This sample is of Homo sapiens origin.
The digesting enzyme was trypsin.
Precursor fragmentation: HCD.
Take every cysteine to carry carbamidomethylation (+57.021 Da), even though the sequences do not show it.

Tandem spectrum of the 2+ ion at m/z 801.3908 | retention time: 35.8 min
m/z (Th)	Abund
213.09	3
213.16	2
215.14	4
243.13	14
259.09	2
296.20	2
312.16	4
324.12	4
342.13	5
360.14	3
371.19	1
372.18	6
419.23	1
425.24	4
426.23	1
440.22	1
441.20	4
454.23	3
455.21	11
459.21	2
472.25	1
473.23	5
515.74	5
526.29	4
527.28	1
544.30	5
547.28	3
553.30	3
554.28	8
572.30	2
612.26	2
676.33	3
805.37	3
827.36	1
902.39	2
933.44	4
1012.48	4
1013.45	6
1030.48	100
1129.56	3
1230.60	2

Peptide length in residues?
A total of 15 residues.

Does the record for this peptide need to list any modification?
Yes. Present: deamidation on Q3.

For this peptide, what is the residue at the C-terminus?
K, that is, lysine.

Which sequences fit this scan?
LEQ[Deamidated]TVPGAEEQNTGK
Confidence: 99%

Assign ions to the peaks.
215.14 is a2, 243.13 is b2, 259.09 is EQ[Deamidated] internal, 342.13 is EQ[Deamidated]T-H2O internal, 360.14 is EQ[Deamidated]T internal, 372.18 is b3, 419.23 is y4, 455.21 is b4-H2O, 459.21 is EQ[Deamidated]TV internal, 473.23 is b4, 515.74 is y10 2+, 544.30 is a5, 547.28 is y5, 554.28 is b5-H2O, 572.30 is b5, 612.26 is PGAEEQ internal, 676.33 is y6, 805.37 is y7, 933.44 is y9, 1012.48 is y10-H2O, 1013.45 is y10-NH3, 1030.48 is y10, 1129.56 is y11, 1230.60 is y12

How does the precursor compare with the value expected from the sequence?
Referenced to the computed m/z of 801.3863, the error is +5.6 ppm.

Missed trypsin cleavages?
There are none.

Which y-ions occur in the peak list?
y4, y5, y6, y7, y9, y10, y11 and y12.

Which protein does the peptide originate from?
Phosphatase and actin regulator 2 (PHACTR2, O75167), residues 305 to 319.